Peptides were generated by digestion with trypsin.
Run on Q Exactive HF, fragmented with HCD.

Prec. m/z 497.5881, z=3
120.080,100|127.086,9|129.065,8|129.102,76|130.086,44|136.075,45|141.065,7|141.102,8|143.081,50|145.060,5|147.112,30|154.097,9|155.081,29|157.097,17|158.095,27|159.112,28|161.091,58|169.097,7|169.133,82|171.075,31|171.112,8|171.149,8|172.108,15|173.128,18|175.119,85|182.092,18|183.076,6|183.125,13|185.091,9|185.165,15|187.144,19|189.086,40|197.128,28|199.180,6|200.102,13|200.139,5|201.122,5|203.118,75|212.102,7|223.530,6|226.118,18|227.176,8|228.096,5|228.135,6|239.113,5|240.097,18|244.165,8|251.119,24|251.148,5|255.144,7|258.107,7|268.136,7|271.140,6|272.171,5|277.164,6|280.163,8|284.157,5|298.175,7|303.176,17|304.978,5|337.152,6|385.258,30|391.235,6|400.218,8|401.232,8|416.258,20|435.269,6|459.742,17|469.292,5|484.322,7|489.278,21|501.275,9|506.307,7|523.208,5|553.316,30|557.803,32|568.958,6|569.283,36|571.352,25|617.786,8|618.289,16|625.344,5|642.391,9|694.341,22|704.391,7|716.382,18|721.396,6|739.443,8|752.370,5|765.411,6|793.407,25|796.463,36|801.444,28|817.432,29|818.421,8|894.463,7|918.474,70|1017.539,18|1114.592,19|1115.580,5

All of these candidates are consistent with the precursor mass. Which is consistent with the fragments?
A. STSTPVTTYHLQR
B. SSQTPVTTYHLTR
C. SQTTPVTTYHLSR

A, STSTPVTTYHLQR. Match counts for b and y ions: 13 for A, 1 for B and 1 for C.

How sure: secure
Assignments:
175.119	y(1)
303.176	y(2)
416.258	y(3)
553.316	y(4)
277.164	y(4)(2+)
716.382	y(5)
817.432	y(6)
918.474	y(7)
459.742	y(7)(2+)
1017.539	y(8)
1114.592	y(9)
557.803	y(9)(2+)
189.086	b(2)
158.095	y(1)-17
400.218	y(6)-18(2+)
171.075	b(2)-18
258.107	b(3)-18
161.091	a(2)
280.163	int(TPV-18)
298.175	int(TPV)
136.075	imm(Y)
Probable co-eluting peptide: QAGPASVPLR, charge 2, m/z 498.28; its peaks: b(2) 200.102, y(4) 484.322, y(5) 571.352, y(6) 642.391, y(7) 739.443, y(8) 796.463